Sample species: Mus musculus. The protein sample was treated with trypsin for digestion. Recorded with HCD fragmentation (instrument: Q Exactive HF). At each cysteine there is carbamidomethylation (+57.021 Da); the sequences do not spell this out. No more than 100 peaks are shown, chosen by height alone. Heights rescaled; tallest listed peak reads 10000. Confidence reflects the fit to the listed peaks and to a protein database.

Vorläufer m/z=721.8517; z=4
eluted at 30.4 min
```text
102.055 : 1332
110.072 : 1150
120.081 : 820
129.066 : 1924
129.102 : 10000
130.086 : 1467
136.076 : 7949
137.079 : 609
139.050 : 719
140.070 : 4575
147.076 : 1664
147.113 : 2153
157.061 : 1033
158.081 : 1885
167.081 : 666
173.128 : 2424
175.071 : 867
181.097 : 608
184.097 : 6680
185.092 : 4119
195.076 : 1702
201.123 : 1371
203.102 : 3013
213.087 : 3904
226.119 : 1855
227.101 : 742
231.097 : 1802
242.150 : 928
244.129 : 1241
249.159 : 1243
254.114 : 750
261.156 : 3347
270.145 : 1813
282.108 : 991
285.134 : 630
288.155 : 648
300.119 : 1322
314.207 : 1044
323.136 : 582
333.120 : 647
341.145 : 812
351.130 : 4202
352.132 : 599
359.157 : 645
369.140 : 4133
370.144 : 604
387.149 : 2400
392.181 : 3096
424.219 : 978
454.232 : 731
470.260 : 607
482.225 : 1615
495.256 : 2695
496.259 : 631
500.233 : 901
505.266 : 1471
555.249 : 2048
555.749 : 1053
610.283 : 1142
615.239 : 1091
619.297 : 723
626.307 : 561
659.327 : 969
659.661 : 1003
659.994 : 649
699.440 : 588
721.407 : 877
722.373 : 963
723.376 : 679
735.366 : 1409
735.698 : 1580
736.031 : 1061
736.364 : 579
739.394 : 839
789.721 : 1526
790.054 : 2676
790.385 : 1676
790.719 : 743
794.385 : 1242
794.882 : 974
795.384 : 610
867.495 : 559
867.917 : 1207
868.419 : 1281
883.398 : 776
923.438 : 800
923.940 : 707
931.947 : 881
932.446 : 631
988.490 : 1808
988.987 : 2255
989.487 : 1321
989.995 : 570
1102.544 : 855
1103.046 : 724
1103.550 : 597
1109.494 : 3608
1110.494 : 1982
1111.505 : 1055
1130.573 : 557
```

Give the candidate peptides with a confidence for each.
* ETSSLYK[Succinyl]LQFHNVKPECLDAYNK [99%]

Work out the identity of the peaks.
a1 = 102.055; Imm-H = 110.072; Imm-F = 120.081; y1-18 = 129.102; y1-17 = 130.086; Imm-Y = 136.076; Imm-Y+i = 137.079; y1 = 147.113; a2 = 203.102; b2-18 = 213.087; b2 = 231.097; y2-17 = 244.129; y2 = 261.156; int(SSL-18) = 270.145; int(SSL) = 288.155; b3-18 = 300.119; b4-18 = 387.149; y3 = 424.219; int(K[Succinyl]LQ) = 470.260; y4 = 495.256; y4+i = 496.259; b5-18 = 500.233; int(LYK[Succinyl]) = 505.266; y9^2 = 555.249; y9^2+i = 555.749; y5 = 610.283; y10^2 = 619.297; y16^3 = 659.327; y16^3+i = 659.661; y16^3+2i = 659.994; y17^3 = 735.366; y17^3+i = 735.698; y17^3+2i = 736.031; y17^3+3i = 736.364; y18^3 = 789.721; y18^3+i = 790.054; y18^3+2i = 790.385; y18^3+3i = 790.719; y13^2 = 794.385; y13^2+i = 794.882; y13^2+2i = 795.384; y14^2 = 867.917; y14^2+i = 868.419; y7 = 883.398; y15-17^2 = 923.438; y15-17^2+i = 923.940; y15^2 = 931.947; y15^2+i = 932.446; y16^2 = 988.490; y16^2+i = 988.987; y16^2+2i = 989.487; y16^2+3i = 989.995; y17^2 = 1102.544; y17^2+i = 1103.046; y17^2+2i = 1103.550; y9 = 1109.494; y9+i = 1110.494; y9+2i = 1111.505

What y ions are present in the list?
y1, y2, y3, y4, y5, y7, y9, y10, y13, y14, y15, y16, y17 and y18.

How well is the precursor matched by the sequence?
The calculated m/z is 721.8510, so the error is +1.0 ppm.

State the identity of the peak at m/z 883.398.
The signal at m/z 883.398 corresponds to y7, namely the last 7 residues (CLDAYNK), charge 1+.

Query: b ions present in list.
b2.